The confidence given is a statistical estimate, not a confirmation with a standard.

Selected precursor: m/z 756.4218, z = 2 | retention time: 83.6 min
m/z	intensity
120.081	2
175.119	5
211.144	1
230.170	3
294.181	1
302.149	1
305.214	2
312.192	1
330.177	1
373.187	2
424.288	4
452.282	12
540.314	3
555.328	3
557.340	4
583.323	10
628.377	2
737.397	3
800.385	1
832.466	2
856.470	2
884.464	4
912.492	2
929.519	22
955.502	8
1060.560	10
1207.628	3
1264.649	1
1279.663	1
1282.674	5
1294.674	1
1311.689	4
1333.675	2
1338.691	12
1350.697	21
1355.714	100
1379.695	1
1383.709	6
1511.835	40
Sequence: [+304.2071]-FMPGFAPLTAR
Reliability: very high, 99%
Elemental formula: C65[13C]7H111N15[15N]2O16S | Share of listed intensity explained: 47% | Bonds covered: 7 of 10 | Precursor neutral mass: 1510.829 Da | Specificity: one end was not made by the enzyme
Annotation: 1511.835 -> prec+; 929.519 -> y9+; 452.282 -> b1+; 583.323 -> b2+; 1060.560 -> y10+; 955.502 -> b6+; 175.119 -> y1+; 884.464 -> b5+; 424.288 -> a1+; 557.340 -> y5+; 737.397 -> b4+; 540.314 -> y5-NH3+; 555.328 -> a2+; 305.214 -> intact tag; 912.492 -> y9-NH3+; 120.081 -> imm F; 856.470 -> a5+; 373.187 -> internal PGFA; 628.377 -> y6+; 832.466 -> y8+; 330.177 -> y3-NH3+; 312.192 -> internal PLT; 302.149 -> internal PGF; 294.181 -> internal PLT-H2O

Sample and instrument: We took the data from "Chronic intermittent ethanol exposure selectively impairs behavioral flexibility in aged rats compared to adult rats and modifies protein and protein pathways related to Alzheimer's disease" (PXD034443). Material from Rattus norvegicus was analysed. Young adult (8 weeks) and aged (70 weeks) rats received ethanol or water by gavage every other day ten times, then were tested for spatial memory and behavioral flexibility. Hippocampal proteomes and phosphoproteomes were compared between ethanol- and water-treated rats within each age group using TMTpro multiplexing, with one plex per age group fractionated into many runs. Sample details: material: hippocampus; time: young adult (8 weeks old at start); tmt mix: ethanol gavage and water gavage rats; fraction: 24. Protein digestion was performed with trypsin. Measurements were performed with Q Exactive HF as the instrument.